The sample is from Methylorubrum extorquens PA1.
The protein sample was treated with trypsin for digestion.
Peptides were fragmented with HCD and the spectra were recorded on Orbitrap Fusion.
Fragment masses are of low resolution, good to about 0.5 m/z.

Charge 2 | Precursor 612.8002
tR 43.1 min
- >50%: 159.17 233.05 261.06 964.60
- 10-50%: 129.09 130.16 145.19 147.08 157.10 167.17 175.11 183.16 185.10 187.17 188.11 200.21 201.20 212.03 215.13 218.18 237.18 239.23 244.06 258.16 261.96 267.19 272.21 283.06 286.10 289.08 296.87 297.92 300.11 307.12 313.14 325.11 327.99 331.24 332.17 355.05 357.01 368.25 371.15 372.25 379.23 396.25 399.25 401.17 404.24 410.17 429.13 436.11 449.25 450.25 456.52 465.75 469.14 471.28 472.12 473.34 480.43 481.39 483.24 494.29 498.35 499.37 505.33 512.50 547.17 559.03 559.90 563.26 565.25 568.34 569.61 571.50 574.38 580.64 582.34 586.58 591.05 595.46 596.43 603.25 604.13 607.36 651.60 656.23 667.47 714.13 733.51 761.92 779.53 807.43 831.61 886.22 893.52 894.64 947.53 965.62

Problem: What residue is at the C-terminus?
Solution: It is lysine (K).

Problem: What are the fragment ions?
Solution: 147.08 = y1 +K, 218.18 = y2 +A, 331.24 = y3 +L, 494.29 = y4 +Y, 607.36 = y5 +I, 779.53 = y7 +GD, 893.52 = y8 +N, 964.60 = y9 +A, 261.06 = b2 +ME, 332.17 = b3 +A, 129.09 = y1-H2O, 429.13 = b4-NH3, 233.05 = a2, 604.13 = prec-H2O++, 894.64 = y8 isotope, 965.62 = y9 isotope

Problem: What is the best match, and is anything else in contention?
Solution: MEANGDIYLAK 99%

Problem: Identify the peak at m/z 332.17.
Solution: m/z 332.17 is b3: the first 3 residues (MEA), charge 1+.

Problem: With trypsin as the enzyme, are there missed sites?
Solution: The peptide contains none.

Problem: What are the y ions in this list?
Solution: y1, y2, y3, y4, y5, y7, y8 and y9.

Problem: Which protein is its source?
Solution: Methionine--tRNA ligase (metG, A0AAX3WCV8), residues 117 to 127.